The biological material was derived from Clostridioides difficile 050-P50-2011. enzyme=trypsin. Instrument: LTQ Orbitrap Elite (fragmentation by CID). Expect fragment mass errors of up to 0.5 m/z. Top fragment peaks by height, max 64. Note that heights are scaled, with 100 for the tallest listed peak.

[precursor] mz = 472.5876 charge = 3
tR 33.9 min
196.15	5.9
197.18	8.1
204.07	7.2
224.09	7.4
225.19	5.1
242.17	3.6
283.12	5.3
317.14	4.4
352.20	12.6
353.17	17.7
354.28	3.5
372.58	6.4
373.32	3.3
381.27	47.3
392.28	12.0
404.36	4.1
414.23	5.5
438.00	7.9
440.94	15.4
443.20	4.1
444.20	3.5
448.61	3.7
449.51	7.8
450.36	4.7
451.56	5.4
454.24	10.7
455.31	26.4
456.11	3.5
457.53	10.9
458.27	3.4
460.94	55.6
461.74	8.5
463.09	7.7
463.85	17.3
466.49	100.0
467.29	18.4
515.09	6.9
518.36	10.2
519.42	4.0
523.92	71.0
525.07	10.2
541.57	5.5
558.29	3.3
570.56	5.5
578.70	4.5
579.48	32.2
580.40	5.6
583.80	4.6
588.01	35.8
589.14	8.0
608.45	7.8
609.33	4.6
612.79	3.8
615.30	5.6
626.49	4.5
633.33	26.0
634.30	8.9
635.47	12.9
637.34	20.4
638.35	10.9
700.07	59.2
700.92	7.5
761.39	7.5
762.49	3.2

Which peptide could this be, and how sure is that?
- QLQDGLKDNSIGK, 0.99

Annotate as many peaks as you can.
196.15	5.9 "none"
197.18	8.1 "none"
204.07	7.2 "y2"
224.09	7.4 "none"
225.19	5.1 "none"
242.17	3.6 "b2"
283.12	5.3 "none"
317.14	4.4 "none"
352.20	12.6 "b3-H2O"
353.17	17.7 "b3-NH3"
354.28	3.5 "b3-NH3 isotope"
372.58	6.4 "none"
373.32	3.3 "none"
381.27	47.3 "y7++"
392.28	12.0 "b7++ or y11+++"
404.36	4.1 "y4"
414.23	5.5 "none"
438.00	7.9 "none"
440.94	15.4 "b8-H2O++"
443.20	4.1 "none"
444.20	3.5 "none"
448.61	3.7 "none"
449.51	7.8 "none"
450.36	4.7 "none"
451.56	5.4 "none"
454.24	10.7 "none"
455.31	26.4 "none"
456.11	3.5 "none"
457.53	10.9 "none"
458.27	3.4 "none"
460.94	55.6 "none"
461.74	8.5 "none"
463.09	7.7 "none"
463.85	17.3 "none"
466.49	100.0 "y9++"
467.29	18.4 "none"
515.09	6.9 "none"
518.36	10.2 "y5"
519.42	4.0 "y5 isotope"
523.92	71.0 "y10++"
525.07	10.2 "none"
541.57	5.5 "none"
558.29	3.3 "none"
570.56	5.5 "none"
578.70	4.5 "none"
579.48	32.2 "none"
580.40	5.6 "none"
583.80	4.6 "none"
588.01	35.8 "y11++"
589.14	8.0 "none"
608.45	7.8 "none"
609.33	4.6 "none"
612.79	3.8 "none"
615.30	5.6 "none"
626.49	4.5 "none"
633.33	26.0 "y6"
634.30	8.9 "y6 isotope"
635.47	12.9 "b12++ or y12-H2O++"
637.34	20.4 "b6-H2O"
638.35	10.9 "b6-H2O isotope"
700.07	59.2 "none"
700.92	7.5 "none"
761.39	7.5 "y7"
762.49	3.2 "y7 isotope"

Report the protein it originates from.
Precursor of the S-layer proteins (slpA, Q183M8), residues 45 to 57.